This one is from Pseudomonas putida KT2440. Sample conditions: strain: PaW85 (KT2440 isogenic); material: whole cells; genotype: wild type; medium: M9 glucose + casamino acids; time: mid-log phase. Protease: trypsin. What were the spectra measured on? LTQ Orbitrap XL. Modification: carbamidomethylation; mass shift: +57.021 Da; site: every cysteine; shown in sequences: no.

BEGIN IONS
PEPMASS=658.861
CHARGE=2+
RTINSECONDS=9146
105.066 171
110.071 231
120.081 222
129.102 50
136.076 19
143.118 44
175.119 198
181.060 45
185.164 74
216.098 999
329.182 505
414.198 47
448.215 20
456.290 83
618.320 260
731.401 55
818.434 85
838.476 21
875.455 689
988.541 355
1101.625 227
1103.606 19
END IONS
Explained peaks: 175.119 is y1, 448.215 is y4, 618.320 is y6, 731.401 is y7, 818.434 is y8, 875.455 is y9, 988.541 is y10, 1101.625 is y11, 216.098 is b2, 329.182 is b3
Proposed peptides:
1. SQLLGSLGLSADR	secure
Modifications: none | Formula: C55H97N17O20 | Calculated mass: 1315.7096 Da | Explained intensity: 77% | Bonds covered: 8 of 12 | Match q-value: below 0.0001 | From protein: Flagellar biosynthesis protein FlgN (PP_4396, Q88EQ7) | Position in protein: 61-73 | Species: Pseudomonas putida | Observed mass: 1315.707 Da | Order not shown by the fragments: S1-Q2, G8-L9, S10-D12